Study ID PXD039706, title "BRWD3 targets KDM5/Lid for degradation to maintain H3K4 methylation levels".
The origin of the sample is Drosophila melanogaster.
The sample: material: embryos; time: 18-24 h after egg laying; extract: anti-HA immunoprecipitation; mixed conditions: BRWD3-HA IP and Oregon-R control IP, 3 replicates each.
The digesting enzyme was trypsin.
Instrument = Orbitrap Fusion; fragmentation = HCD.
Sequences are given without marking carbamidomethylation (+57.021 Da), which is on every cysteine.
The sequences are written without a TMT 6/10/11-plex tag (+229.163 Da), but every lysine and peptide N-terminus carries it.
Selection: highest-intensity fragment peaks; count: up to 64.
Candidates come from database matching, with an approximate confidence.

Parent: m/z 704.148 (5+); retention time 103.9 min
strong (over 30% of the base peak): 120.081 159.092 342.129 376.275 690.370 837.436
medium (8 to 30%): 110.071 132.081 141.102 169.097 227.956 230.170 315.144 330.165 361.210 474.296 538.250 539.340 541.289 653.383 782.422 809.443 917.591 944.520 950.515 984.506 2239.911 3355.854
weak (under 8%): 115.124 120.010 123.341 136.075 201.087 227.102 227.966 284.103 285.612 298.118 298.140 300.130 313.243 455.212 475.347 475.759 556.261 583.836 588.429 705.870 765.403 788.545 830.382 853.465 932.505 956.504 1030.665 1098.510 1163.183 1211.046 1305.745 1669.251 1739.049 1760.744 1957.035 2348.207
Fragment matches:
y1 376.275
y2 539.340
y3 653.383
y4 782.422
y5 853.465
y6 950.515
y6++ 475.759
b1 361.210
b2 474.296
b4 690.370
b5 837.436
b6 984.506
y4-NH3 765.403
y6-H2O 932.505
a5 809.443
internal PA-CO 141.102
internal PA 169.097
internal AE 201.087
internal PE 227.102
internal PAE 298.140
internal NGQ 300.130
internal WQ 315.144
internal ITD 330.165
internal PED 342.129
internal PEDI 455.212
internal PEDIT 556.261
imm F 120.081
imm Y 136.075
imm W 159.092
tag ion 230.170
First choice: MITDFFPEDITVEWQWNGQPAENYK - high
Calculated mass: 3515.7113 Da
Intensity explained: 71%
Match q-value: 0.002
Measured neutral mass: 3515.704 Da
Specificity: one end was not made by the enzyme
Residues the ladder does not order: T3-D4, P7-Q19